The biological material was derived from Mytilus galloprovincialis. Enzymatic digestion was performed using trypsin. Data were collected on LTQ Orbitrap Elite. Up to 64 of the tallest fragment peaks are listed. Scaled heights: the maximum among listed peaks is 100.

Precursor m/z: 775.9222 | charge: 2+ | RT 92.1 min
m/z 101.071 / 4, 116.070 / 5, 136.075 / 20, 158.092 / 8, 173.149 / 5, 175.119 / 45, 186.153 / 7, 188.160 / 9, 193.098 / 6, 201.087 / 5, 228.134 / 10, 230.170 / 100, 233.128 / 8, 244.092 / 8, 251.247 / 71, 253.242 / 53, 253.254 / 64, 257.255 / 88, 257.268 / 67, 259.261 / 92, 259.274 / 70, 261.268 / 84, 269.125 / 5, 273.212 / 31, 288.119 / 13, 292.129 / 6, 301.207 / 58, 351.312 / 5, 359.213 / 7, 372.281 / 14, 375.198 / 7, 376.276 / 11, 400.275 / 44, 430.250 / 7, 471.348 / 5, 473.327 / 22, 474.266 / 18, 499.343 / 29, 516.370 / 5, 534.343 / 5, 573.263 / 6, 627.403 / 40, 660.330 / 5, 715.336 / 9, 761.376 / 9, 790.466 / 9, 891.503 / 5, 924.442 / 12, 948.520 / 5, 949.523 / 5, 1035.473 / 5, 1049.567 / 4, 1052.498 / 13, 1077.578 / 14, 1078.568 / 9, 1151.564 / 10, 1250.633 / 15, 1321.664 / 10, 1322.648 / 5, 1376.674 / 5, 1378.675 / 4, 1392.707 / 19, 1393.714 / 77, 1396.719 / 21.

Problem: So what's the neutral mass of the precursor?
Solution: 1549.830 Da, the result of (m/z minus 1.00728) times 2.

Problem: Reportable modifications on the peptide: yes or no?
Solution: Yes, it bears a TMT 6/10/11-plex tag on the N-terminus.

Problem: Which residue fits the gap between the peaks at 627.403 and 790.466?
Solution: The step is 163.063; tyrosine (Y) has residue mass 163.063 and matches it.

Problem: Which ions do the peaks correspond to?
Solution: y1 +R 175.119, y3 +AE 375.198, y4 +V 474.266, y6 +GE 660.330, y7 +T 761.376, y8 +Y 924.442, y9 +Q 1052.498, y10 +V 1151.564, y11 +V 1250.633, b1 +[TMT6plex]-A 301.207, b2 +V 400.275, b3 +V 499.343, b4 +Q 627.403, b5 +Y 790.466, b8 +TGE 1077.578, y1-NH3 158.092, y9-NH3 1035.473, a1 273.212, a2 372.281, a3 471.348, internal TGE 288.119, immonium Q 101.071, immonium Y 136.075, intact tag 230.170

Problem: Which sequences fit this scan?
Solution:
#1 [TMT6plex]-AVVQYTGEVAER (99%)

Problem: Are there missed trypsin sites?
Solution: No, none.

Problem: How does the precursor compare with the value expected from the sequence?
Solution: Computed m/z 775.9224, giving -0.3 ppm error.